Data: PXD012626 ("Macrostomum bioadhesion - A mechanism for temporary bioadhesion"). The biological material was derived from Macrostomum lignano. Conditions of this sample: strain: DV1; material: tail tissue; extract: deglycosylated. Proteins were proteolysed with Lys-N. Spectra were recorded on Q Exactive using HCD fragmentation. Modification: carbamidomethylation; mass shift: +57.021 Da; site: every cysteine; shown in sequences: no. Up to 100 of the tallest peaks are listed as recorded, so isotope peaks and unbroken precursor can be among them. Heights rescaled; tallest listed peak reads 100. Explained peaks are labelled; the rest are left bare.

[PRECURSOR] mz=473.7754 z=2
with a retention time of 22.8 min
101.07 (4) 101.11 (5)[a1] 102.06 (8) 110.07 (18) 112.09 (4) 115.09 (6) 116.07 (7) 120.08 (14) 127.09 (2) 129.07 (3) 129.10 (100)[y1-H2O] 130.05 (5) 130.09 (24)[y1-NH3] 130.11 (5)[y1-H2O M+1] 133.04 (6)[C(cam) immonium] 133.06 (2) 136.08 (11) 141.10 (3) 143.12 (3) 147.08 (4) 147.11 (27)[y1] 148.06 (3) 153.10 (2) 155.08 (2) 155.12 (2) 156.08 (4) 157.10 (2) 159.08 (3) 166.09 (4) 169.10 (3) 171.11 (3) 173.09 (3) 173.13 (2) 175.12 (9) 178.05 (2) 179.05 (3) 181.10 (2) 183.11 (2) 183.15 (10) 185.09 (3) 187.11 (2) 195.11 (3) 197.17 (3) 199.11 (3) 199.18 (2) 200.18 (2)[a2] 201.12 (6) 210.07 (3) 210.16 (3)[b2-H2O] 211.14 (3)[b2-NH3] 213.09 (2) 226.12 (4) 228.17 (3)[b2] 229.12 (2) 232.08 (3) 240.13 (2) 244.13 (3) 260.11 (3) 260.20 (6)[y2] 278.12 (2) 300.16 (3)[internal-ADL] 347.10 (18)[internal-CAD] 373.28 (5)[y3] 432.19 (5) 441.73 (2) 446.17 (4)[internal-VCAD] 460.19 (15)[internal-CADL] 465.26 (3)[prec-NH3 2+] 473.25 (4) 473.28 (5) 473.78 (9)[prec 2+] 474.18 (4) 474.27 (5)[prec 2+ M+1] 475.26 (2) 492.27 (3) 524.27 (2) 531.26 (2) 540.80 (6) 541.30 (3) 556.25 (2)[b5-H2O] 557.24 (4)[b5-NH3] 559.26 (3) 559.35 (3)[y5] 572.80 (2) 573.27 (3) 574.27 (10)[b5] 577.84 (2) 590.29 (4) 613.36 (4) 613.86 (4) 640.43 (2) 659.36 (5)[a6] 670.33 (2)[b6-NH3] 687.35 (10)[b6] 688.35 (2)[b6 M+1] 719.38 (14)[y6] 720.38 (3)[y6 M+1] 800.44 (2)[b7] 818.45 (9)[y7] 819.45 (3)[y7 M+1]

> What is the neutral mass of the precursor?
(m/z − 1.00728) × 2 = 945.536 Da.

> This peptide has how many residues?
8 residues.

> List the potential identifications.
KVCADLIK
Confidence: 0.99

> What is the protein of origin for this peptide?
Small ribosomal subunit protein uS10 (A0A1I8GGL3), residues 166 to 173 (other genes whose proteins hold it: 6).

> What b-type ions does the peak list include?
b2, b5, b6 and b7.

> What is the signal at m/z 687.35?
m/z 687.35 = b6; the first 6 residues (KVCADL), charge 1+.

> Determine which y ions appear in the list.
y1, y2, y3, y5, y6 and y7.